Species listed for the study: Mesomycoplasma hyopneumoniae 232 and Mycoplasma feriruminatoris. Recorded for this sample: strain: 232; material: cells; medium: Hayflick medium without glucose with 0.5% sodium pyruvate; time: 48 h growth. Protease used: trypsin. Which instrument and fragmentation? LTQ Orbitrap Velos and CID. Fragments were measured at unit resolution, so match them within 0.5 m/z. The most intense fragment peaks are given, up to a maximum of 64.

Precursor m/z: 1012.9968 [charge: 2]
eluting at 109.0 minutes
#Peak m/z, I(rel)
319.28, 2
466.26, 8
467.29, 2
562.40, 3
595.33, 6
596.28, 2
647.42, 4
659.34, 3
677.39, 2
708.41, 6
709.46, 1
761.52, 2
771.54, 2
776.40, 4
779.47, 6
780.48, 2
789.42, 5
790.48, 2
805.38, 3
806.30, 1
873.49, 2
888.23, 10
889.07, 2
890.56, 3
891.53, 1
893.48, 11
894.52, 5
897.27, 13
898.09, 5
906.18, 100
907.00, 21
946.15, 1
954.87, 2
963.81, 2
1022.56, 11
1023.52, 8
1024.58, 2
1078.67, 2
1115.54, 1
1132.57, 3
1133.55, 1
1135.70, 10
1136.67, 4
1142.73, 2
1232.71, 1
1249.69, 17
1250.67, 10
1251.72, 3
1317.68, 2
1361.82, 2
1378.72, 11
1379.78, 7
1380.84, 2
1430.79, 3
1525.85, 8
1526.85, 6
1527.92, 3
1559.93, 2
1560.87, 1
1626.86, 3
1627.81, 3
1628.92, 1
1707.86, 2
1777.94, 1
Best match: VDPSTFENIENALEFATK
Confidence: almost certain
Formula: C90H137N21O32; Precursor error: +2.6 ppm; Backbone bonds with an ion: 13 of 17; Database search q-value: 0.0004; Protein match: Lipoprotein B (mhp390, Q600R4); Position in protein: 232-249; Measured neutral mass: 2023.979 Da; Order taken from the database: V1-D2, P3-S4, A16-K18
Annotated peaks: y3 (319.28), y4 (466.26), y4 M+1 (467.29), y5 (595.33), y5 M+1 (596.28), b6 (647.42), y6 (708.41), y6 M+1 (709.46), b7 (776.40), y7 (779.47), y7 M+1 (780.48), b8-NH3 (873.49), b8 (890.56), b8 M+1 (891.53), y8 (893.48), y8 M+1 (894.52), y16-H2O^2+ (897.27), y16^2+ (906.18), y9 (1022.56), y9 M+1 (1023.52), b10-NH3 (1115.54), b10 (1132.57), b10 M+1 (1133.55), y10 (1135.70), y10 M+1 (1136.67), y11 (1249.69), y11 M+1 (1250.67), b12 (1317.68), y12-NH3 (1361.82), y12 (1378.72), y12 M+1 (1379.78), b13 (1430.79), y13 (1525.85), y13 M+1 (1526.85), y14 (1626.86), y14 M+1 (1627.81)